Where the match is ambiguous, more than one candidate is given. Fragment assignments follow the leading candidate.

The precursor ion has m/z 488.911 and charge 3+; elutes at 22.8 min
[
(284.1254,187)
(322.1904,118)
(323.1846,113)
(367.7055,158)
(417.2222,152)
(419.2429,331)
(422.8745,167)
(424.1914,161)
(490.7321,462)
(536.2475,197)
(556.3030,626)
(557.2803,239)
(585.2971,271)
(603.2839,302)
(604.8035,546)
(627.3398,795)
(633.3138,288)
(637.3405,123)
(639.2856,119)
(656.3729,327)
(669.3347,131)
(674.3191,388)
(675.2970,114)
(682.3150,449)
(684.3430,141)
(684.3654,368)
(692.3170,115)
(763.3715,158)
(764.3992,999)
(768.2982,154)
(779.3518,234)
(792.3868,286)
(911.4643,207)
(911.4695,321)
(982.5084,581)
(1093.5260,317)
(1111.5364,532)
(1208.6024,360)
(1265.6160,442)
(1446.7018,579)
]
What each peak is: 284.1254: int GPE | 322.1904: int AHL | 419.2429: y3 | 536.2475: b6-18 | 556.3030: y4 | 604.8035: y10^2 | 627.3398: y5 | 633.3138: y11^2 | 764.3992: y6 | 911.4643: y7 | 982.5084: y8 | 1093.5260: y9-18 | 1111.5364: y9 | 1208.6024: y10 | 1265.6160: y11
Rank 1: QAGPEAFHAHLMR
Assignment confidence: 0.99
Alternative assignments: -
Chemical formula: C64H97N21O17S; Theoretical neutral mass: 1463.7092 Da; Explained intensity: 52%; Bonds covered: 9 of 12; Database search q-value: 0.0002; Protein match: 2-polyprenyl-6-methoxyphenol hydroxylase (CCNA_00106, A0A0H3C4H9); Residues: 255-267; Observed mass: 1463.711 Da; Residues whose order the peaks leave open: Q1-A2, L11-R13

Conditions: Origin (species): Caulobacter vibrioides NA1000. The proteins underwent trypsin digestion. Data were collected on timsTOF Pro.